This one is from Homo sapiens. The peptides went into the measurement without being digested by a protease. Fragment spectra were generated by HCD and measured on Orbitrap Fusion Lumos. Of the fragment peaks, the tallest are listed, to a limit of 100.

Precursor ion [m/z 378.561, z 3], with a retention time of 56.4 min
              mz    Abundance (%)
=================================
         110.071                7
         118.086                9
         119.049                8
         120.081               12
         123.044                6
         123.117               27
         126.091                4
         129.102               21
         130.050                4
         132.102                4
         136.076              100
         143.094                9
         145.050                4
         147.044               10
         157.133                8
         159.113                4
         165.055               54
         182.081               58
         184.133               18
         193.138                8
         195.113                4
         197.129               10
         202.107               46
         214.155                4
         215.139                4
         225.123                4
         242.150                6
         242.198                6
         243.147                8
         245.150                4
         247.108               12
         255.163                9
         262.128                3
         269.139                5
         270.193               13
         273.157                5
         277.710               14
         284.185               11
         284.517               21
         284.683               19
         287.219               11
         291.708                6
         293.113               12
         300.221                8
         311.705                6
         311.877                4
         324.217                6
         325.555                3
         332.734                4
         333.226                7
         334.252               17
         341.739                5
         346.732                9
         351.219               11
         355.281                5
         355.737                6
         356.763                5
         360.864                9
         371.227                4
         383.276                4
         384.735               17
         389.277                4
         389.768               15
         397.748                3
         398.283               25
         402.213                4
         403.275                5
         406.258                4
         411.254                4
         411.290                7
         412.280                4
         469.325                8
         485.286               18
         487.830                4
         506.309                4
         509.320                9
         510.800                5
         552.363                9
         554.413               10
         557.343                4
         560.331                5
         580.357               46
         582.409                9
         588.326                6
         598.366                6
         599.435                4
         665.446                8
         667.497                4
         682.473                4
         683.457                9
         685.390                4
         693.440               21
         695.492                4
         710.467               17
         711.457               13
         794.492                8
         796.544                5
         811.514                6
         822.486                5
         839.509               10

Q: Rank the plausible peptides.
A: RIKAIQLEY
Confidence in the match: 0.99

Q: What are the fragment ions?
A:
  136.076 Imm-Y
  182.081 y1+
  242.198 a2+
  270.193 b2+
  291.708 b5++
  293.113 y2-H2O+
  346.732 b6-H2O++
  355.737 b6++
  403.275 b7-H2O++
  412.280 b7++
  469.325 b4+
  554.413 a5+
  582.409 b5+
  682.473 a6+
  693.440 b6-NH3+
  710.467 b6+

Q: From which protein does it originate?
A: 26S proteasome non-ATPase regulatory subunit 3 (PSMD3, O43242), residues 294 to 302.

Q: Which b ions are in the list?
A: b2, b4, b5, b6 and b7.

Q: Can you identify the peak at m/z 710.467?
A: m/z 710.467 is b6+: the first 6 residues (RIKAIQ), charge 1+.